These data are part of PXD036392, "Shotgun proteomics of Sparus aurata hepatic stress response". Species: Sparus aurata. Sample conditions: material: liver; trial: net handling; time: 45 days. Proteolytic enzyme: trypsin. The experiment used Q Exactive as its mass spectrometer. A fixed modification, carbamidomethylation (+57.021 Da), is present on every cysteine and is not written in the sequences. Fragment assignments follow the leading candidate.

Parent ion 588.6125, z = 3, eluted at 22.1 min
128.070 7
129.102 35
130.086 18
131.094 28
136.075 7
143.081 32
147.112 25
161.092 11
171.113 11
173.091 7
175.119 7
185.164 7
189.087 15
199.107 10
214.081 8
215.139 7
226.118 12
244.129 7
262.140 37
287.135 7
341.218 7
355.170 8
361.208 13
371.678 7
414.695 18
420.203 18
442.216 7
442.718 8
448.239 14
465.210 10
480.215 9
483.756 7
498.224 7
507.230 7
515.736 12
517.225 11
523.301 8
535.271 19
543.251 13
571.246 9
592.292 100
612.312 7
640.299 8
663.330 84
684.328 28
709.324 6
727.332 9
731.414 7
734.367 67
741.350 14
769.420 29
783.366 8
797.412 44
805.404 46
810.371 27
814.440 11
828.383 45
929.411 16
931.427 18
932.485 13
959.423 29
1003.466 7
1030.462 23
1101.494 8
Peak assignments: 147.112 [y1 +K], 262.140 [y2 +D], 361.208 [y3 +V], 448.239 [y4 +S], 535.271 [y5 +S], 592.292 [y6 +G], 663.330 [y7 +A], 734.367 [y8 +A], 805.404 [y9 +A], 783.366 [y15^2], 199.107 [b2 +TP], 612.312 [b5 +QRE], 741.350 [b6 +E], 828.383 [b7 +S], 414.695 [b7^2], 959.423 [b8 +M], 480.215 [b8^2], 1030.462 [b9 +A], 515.736 [b9^2], 1101.494 [b10 +A], 129.102 [y1-H2O], 130.086 [y1-NH3], 244.129 [y2-H2O], 810.371 [b7-H2O], 171.113 [a2], 931.427 [a8], 143.081 [int AA], 226.118 [int PQ], 287.135 [int AAGS], 543.251 [int QREE], 727.332 [int PQREES]
Assignment: TPQREESMAAAGSSVDK (confident, 99%)
PTMs: none; Molecular formula: C70H118N22O29S; Calculated mass: 1762.8156 Da; Mass error: +0.1 ppm; Matched intensity: 67%; Bonds covered: 13 of 16; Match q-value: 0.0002; Measured neutral mass: 1762.816 Da